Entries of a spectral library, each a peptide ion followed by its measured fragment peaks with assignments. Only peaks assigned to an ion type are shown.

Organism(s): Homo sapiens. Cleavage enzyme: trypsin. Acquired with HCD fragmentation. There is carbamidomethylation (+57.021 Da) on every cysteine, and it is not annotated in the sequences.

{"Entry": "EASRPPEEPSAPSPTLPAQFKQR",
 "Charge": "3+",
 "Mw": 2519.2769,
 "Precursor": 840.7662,
 "x": [157.0974, 171.1128, 175.1191, 181.0972, 185.0923, 199.1076, 238.1185, 256.1287, 383.1923, 437.7493, 444.2221, 494.2900, 496.2774, 531.7454, 540.7522, 567.2657, 567.7632, 576.2697, 578.3403, 593.3415, 676.3789, 685.3842, 685.8853, 706.3939, 720.9023, 758.3571, 767.3655, 812.9439, 813.4406, 814.9042, 823.9002, 835.0958, 874.4902, 878.4000, 896.4102, 987.5745, 1080.4990, 1088.6208, 1123.5317, 1133.5236, 1151.5321, 1185.6782, 1272.6970, 1317.6045, 1335.6215, 1369.7627],
 "rel_int": [9, 10, 13, 5, 13, 4, 4, 3, 6, 42, 19, 12, 6, 3, 3, 5, 11, 5, 4, 44, 9, 31, 41, 3, 6, 5, 5, 10, 12, 3, 3, 10, 100, 3, 30, 3, 4, 3, 14, 9, 63, 22, 9, 4, 22, 25],
 "ann": ["internal PS-CO", "internal PT-CO", "y1", "internal PT-H2O", "internal PS", "internal PT", "internal PSA-H2O", "internal PSA", "internal PSPT", "y7^2+", "b4", "y8^2+", "internal PSPTL", "b10-H2O^2+", "b10^2+", "b11-H2O^2+", "b11-NH3^2+", "b11^2+", "y4", "y10^2+", "y12-H2O^2+", "y12^2+", "y12^2+ 13C", "y5", "y13^2+", "b15-H2O^2+", "b7", "y15^2+", "y15^2+ 13C", "b16-H2O^2+", "b16^2+", "precursor-NH3^3+", "y7", "b8-H2O", "b8", "y8", "b10", "y9", "a11", "b11-H2O", "b11", "y10", "y11", "b13-H2O", "b13", "y12"]}
ID confidence: 0.99

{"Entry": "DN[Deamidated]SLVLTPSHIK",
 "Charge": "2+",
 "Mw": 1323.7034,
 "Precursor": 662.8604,
 "x": [110.0716, 129.1020, 130.0865, 147.1125, 173.1279, 185.1653, 187.1443, 201.1241, 213.1600, 215.1396, 231.0614, 260.1967, 298.1403, 300.0840, 316.1502, 318.0940, 397.2570, 403.1813, 413.1676, 431.1777, 502.2517, 512.2355, 530.2446, 581.3408, 682.3895, 777.4619, 795.4732, 894.5370, 1007.6276, 1065.5149],
 "rel_int": [40, 38, 21, 32, 14, 24, 21, 15, 24, 28, 6, 6, 8, 25, 15, 21, 6, 9, 18, 17, 15, 9, 9, 70, 57, 23, 100, 52, 25, 6],
 "ann": ["imm H", "y1-H2O", "y1-NH3", "y1", "internal SL-CO", "internal LV-CO", "internal LT-CO", "internal SL", "internal LV", "internal LT", "b2", "y2", "internal N[Deamidated]SL-H2O", "b3-H2O", "internal N[Deamidated]SL", "b3", "y3", "a4", "b4-H2O", "b4", "a5", "b5-H2O", "b5", "y5", "y6", "y7-H2O", "y7", "y8", "y9", "b10"]}
ID confidence: 0.99

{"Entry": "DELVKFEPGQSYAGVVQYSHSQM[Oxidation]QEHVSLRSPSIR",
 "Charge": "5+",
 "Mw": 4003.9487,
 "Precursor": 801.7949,
 "x": [136.0757, 175.1192, 217.0817, 228.1335, 245.0765, 283.1401, 292.1297, 327.2031, 358.1599, 405.2146, 457.2276, 576.3353, 720.0283, 762.7091, 828.7545, 829.0914, 847.7581, 853.9528, 861.4344, 871.4382, 885.9486, 925.7916, 954.4859, 965.9924, 997.9936, 998.4952, 1047.5232, 1070.5172, 1079.5338, 1143.5612, 1193.0975],
 "rel_int": [80, 26, 39, 33, 100, 32, 16, 16, 77, 24, 34, 15, 15, 16, 16, 28, 60, 27, 90, 32, 30, 31, 25, 33, 33, 55, 30, 18, 23, 44, 25],
 "ann": ["imm Y", "y1", "a2", "y4-NH3^2+", "b2", "internal PGQ", "internal QY", "internal VVQ", "b3", "internal KFE", "b4", "y10^2+", "y18^3+", "y19^3+", "y21^3+", "y21^3+ 13C", "y22^3+", "y15-CH4SO^2+", "b7", "y23^3+", "y15^2+", "y24^3+", "y16^2+", "y17-CH4SO^2+", "y17^2+", "b9-NH3", "y18-CH4SO^2+", "y18-H2O^2+", "y18^2+", "b10", "y20^2+"]}
ID confidence: 0.99